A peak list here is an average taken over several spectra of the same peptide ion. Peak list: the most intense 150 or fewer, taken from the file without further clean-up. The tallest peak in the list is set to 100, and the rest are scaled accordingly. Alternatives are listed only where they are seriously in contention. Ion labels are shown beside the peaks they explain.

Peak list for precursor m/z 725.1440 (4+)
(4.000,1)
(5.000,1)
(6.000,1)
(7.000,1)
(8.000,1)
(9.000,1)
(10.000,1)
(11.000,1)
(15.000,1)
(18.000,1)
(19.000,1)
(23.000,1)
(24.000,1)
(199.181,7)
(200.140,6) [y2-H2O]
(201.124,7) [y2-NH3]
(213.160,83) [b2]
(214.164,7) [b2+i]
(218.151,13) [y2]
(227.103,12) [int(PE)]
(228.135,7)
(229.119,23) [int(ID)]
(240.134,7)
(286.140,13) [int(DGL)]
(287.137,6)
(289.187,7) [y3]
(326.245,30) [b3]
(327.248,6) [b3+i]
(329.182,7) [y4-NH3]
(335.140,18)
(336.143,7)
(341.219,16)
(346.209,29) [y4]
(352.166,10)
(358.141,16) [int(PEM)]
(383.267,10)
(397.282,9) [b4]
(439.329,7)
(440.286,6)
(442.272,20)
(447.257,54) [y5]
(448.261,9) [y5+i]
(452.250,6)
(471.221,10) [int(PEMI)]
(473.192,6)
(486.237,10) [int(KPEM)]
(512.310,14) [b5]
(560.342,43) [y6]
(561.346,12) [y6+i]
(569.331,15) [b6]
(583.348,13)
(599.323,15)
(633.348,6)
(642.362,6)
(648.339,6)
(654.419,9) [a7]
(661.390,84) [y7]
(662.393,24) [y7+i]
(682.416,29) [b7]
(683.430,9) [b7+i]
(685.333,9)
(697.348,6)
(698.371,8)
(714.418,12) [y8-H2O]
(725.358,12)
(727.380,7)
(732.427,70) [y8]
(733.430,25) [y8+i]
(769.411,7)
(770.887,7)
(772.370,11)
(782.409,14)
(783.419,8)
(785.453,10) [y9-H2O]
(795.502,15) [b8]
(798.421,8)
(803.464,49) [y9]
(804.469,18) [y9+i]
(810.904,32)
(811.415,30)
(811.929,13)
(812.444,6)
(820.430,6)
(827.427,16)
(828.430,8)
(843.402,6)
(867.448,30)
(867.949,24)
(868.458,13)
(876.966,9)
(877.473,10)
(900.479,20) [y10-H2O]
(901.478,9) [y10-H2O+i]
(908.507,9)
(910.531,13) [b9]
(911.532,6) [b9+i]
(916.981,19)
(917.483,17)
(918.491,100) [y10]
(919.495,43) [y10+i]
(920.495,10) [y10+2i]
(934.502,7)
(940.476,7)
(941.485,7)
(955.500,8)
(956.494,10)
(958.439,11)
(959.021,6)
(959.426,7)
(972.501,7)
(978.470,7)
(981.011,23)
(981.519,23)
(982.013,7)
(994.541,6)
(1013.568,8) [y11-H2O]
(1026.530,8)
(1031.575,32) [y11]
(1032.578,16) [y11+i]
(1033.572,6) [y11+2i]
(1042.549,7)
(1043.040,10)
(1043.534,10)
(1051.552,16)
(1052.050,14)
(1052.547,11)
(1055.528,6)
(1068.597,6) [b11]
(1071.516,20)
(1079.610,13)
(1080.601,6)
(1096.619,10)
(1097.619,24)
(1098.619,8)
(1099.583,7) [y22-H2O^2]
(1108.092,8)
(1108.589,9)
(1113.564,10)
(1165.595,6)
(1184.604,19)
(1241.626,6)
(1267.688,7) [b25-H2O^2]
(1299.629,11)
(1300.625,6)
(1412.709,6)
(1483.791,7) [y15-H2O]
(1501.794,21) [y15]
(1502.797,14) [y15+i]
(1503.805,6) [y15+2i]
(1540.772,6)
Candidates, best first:
1. LVLADGLIDASAQ[Deamidated]KPEMIIDAATLTGAAK: 99%
Modifications: deamidation on Q13
Molecular formula: C127H217N31O43S
Calculated monoisotopic mass: 2896.5467 Da
Explained intensity: 55%
Bonds covered: 20 of 28
Protein: Peptidase B (pepB, P37095)
Location: 282-310
Species: Escherichia coli

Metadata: The sample originates from Escherichia coli. The technique used to fragment the peptides was HCD.